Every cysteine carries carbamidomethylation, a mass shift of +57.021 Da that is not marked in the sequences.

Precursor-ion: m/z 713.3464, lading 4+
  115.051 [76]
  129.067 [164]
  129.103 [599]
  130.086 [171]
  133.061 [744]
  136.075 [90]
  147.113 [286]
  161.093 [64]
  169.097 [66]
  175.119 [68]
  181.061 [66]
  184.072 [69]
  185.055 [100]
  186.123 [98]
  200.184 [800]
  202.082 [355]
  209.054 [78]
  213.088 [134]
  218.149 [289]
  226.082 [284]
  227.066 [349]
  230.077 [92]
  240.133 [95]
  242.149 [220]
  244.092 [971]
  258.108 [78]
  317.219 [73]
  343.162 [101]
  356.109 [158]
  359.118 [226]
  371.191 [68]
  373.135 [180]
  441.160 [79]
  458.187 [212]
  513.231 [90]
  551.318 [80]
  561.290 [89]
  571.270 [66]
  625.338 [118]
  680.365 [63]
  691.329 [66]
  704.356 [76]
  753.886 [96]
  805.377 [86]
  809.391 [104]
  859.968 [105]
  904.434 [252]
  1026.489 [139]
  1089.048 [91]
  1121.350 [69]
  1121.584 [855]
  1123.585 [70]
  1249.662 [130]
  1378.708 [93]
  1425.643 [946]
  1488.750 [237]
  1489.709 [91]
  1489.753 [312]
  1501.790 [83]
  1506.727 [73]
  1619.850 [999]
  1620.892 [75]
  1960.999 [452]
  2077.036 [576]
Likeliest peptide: DQETSNVDNEVIQEKPSKEEYAVAK
Estimated probability: 99%
Mods: none
Intensity explained: 62%
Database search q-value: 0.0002
Protein match: Translocation protein SEC62 (410916, A0A7M7GX04)
Position in protein: 12-36
Organism: Apis mellifera
Neutral mass: 2849.356 Da
Order not shown by the fragments: D1-Q2, T4-V7, D8-E10, P16-K18, Y21-A22
Identified fragments: y1-H2O (129.103); y1-NH3 (130.086); imm(Y) (136.075); y1 (147.113); internal SN-H2O (184.072); internal SN (202.082); y2 (218.149); b2-H2O (226.082); b2-NH3 (227.066); internal DN (230.077); internal IQ (242.149); b2 (244.092); internal QE (258.108); y3 (317.219); internal NEV (343.162); b3-NH3 (356.109); internal DNE (359.118); internal IQE (371.191); b3 (373.135); internal VDNE (458.187); y5 (551.318); y10^2 (561.290); internal PSKEE (571.270); y11^2 (625.338); y6 (680.365); y13^2 (753.886); y7 (809.391); y15^2 (859.968); y10 (1121.584); y11 (1249.662); y12 (1378.708); y13-H2O (1488.750); y13-NH3 (1489.753); y14 (1619.850); y18 (2077.036)

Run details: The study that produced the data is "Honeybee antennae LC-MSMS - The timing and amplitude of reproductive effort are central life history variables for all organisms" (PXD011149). Sample organism: Apis mellifera. Proteolysis was carried out with trypsin. Acquired on Q Exactive.